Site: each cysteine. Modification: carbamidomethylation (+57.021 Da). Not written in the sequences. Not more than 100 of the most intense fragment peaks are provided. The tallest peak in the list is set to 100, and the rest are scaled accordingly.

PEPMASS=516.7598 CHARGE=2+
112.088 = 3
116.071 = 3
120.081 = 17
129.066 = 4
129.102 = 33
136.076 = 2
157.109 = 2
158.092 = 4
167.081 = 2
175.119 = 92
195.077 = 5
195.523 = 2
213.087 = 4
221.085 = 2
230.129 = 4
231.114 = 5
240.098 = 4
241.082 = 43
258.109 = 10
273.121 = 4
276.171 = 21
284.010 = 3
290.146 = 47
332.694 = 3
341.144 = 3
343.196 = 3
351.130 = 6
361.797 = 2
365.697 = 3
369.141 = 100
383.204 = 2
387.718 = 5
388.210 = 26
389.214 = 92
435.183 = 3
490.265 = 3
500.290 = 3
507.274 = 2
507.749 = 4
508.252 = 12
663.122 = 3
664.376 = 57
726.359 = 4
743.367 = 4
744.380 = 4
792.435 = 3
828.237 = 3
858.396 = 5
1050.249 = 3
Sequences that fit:
#1 [Gln->pyro-Glu]-QEQFKVDR	0.98
Mods: cyclisation to pyroglutamate on the N-terminus
Elemental formula: C45H69N13O15
Calculated monoisotopic mass: 1031.5036 Da
Precursor error: +1.4 ppm
Backbone bonds with an ion: 5 of 7
Taxon: Homo sapiens
Measured neutral mass: 1031.505 Da
Identified fragments: imm. R-NH3 at 112.088, imm. F at 120.081, y1-H2O at 157.109, y1-NH3 at 158.092, y1 at 175.119, a2 at 213.087, EQ-H2O internal at 240.098, b2 at 241.082, EQ internal at 258.109, y2-NH3 at 273.121, FK internal at 276.171, y2 at 290.146, y5++ at 332.694, a3 at 341.144, KVD internal at 343.196, b3-H2O at 351.130, b3 at 369.141, y6-H2O++ at 387.718, y6-NH3++ at 388.210, y3 at 389.214, FKVD internal at 490.265, p-H2O++ at 507.749, y5 at 664.376, b6 at 743.367, y6 at 792.435, b7 at 858.396

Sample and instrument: The analysed material came from Homo sapiens. Protein digestion was performed with trypsin. The experiment used HCD for fragmentation.